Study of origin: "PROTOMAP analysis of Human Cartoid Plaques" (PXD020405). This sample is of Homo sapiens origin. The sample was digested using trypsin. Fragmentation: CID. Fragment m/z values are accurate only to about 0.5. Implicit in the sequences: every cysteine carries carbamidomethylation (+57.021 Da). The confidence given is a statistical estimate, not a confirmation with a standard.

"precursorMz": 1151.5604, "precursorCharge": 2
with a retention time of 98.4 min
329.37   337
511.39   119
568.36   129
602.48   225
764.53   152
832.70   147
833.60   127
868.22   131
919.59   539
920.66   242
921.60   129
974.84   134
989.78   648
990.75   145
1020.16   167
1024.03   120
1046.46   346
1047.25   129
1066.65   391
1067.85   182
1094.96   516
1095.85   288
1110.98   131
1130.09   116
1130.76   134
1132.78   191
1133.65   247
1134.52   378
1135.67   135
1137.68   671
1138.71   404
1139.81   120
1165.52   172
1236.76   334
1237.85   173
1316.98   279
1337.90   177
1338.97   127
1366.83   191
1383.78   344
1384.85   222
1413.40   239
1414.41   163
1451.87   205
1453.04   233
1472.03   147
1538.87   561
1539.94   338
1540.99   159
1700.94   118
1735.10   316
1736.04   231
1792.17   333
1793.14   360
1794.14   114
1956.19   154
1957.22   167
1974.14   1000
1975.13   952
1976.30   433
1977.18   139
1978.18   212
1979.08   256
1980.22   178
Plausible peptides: unidentified
Measured neutral mass: 2301.106 Da